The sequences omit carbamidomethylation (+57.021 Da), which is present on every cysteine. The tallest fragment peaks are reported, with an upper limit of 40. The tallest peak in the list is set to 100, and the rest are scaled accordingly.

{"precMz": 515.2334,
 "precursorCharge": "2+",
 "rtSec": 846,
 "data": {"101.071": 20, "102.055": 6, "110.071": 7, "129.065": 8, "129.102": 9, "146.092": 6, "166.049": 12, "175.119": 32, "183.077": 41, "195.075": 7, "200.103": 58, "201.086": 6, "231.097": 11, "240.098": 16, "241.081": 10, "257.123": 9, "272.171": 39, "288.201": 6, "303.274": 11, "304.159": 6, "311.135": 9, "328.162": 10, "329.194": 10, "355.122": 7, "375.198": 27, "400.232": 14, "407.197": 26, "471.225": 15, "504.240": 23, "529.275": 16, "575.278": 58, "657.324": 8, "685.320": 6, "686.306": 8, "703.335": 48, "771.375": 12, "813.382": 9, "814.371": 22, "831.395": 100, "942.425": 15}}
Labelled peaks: 101.071 is immonium Q, 102.055 is a1, 175.119 is y1, 231.097 is a2, 241.081 is b2-H2O, 272.171 is y2, 355.122 is b3-H2O, 400.232 is y3, 529.275 is y4, 657.324 is y5, 771.375 is y6
Plausible peptides:
#1 EENQEQPR | 99%
Molecular formula: C40H64N14O18
Calculated monoisotopic mass: 1028.4523 Da
Cleavages seen: 6 of 7
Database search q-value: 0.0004
Source protein: SPARC-like protein 1 (SPARCL1, Q14515)
Position in protein: 161-168
Taxon: Homo sapiens
Order not fixed by the main ion series: none

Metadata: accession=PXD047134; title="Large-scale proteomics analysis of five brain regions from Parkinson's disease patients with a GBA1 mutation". Sample organism: Homo sapiens. Sample conditions: material: brain tissue; clinical group: idiopathic Parkinson's disease. The proteins were cleaved with trypsin. Instrument used: Q Exactive HF. Fragmentation used: HCD.